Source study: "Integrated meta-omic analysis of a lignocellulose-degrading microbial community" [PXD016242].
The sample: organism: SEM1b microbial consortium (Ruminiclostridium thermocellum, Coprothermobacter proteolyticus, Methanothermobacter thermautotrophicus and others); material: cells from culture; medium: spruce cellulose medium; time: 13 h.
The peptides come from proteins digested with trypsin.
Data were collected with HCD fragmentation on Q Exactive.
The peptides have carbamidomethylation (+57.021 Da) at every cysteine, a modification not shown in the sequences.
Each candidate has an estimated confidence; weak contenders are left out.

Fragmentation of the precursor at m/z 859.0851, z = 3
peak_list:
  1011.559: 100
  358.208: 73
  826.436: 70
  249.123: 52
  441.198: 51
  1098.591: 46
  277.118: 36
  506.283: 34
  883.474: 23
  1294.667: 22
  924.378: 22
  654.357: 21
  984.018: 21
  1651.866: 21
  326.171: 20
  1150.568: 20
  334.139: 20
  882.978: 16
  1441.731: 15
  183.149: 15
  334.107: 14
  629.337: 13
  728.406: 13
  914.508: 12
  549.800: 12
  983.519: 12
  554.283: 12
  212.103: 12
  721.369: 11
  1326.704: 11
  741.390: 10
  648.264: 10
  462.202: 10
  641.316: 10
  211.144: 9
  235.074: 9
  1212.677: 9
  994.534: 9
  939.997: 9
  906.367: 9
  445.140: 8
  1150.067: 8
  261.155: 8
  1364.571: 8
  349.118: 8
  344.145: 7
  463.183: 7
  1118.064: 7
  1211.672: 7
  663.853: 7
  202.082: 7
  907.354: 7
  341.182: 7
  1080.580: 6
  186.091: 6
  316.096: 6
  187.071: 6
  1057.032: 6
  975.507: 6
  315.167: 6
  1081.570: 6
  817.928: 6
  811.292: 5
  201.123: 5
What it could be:
1. FEGEM(+15.99)SNLPIDDLSPSVVRDPNK [secure]
PTMs: oxidation on M5; Molecular formula: C110H175N29O40S; Cleavages seen: 17 of 22; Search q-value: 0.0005; Species: Acetivibrio thermocellus; Order not shown by the fragments: F1-E2, P9-I10, S16-V17, R19-D20, N22-K23
Fragment assignments:
- internal LP-CO, 183.149
- internal EG, 187.071
- internal LS, 201.123
- internal SN, 202.082
- internal LP, 211.144
- internal PN, 212.103
- internal M(+15.99)S, 235.074
- a2, 249.123
- y2, 261.155
- b2, 277.118
- internal SNL, 315.167
- internal GEM(+15.99)-H2O, 316.096
- internal PID, 326.171
- internal GEM(+15.99), 334.107
- b3, 334.139
- y3-NH3, 341.182
- internal IDD, 344.145
- internal M(+15.99)SN, 349.118
- y3, 358.208
- internal PIDD, 441.198
- internal M(+15.99)SNL, 462.202
- b4, 463.183
- y9++, 506.283
- y10++, 549.800
- internal PIDDL, 554.283
- y5, 629.337
- internal PIDDLS, 641.316
- internal PSVVRD, 654.357
- y12++, 663.853
- y13++, 721.369
- y6, 728.406
- b7, 811.292
- y15-NH3++, 817.928
- y15++, 826.436
- y16++, 882.978
- y16++ iso1, 883.474
- b8-H2O, 906.367
- b8-NH3, 907.354
- y8, 914.508
- b8, 924.378
- y17++, 939.997
- y18++, 983.519
- y18++ iso1, 984.018
- y9-NH3, 994.534
- y9, 1011.559
- y19++, 1057.032
- y10-H2O, 1080.580
- y10-NH3, 1081.570
- y10, 1098.591
- y21-CH4SO++, 1118.064
- y21++, 1150.067
- y21++ iso1, 1150.568
- y11, 1211.672
- y11 iso1, 1212.677
- y12, 1326.704
- b12, 1364.571
- y13, 1441.731
- y15, 1651.866